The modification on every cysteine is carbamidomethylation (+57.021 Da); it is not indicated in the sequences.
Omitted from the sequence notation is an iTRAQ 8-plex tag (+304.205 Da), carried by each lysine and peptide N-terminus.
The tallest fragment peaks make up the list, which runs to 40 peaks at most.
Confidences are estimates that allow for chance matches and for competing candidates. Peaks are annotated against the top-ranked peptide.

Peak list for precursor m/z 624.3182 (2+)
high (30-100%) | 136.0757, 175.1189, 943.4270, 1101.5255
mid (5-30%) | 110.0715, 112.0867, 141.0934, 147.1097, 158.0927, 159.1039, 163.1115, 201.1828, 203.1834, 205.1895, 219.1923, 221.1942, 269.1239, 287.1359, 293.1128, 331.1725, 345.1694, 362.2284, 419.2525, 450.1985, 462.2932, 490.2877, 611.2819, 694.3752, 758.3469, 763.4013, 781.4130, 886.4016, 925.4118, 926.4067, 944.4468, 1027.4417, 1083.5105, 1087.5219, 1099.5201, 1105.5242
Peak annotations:
* 175.1189 = y1
* 611.2819 = y5
* 758.3469 = y6
* 886.4016 = y8
* 362.2284 = b1
* 419.2525 = b2
* 490.2877 = b3
* 694.3752 = b5
* 781.4130 = b6
* 158.0927 = y1-NH3
* 287.1359 = y2-NH3
* 450.1985 = y3-NH3
* 269.1239 = y4-NH3 2+
* 763.4013 = b6-H2O
* 462.2932 = a3
* 293.1128 = int. YE
* 112.0867 = immonium R-NH3
* 136.0757 = immonium Y
Putative peptide: GGAFGSYER [high, 99%]
Modifications: only the fixed ones
Chemical formula: C48[13C]7H82N15[15N]O17
Cleavages seen: 7 of 8
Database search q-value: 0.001
Protein match: RNA-binding protein 3 (RBM3, W8E7I1)
Protein's organism: Capra hircus

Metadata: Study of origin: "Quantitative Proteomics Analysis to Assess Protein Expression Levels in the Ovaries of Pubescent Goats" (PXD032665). The biological source of the sample is Capra hircus. The enzyme used for digestion was trypsin. The data come from Q Exactive HF.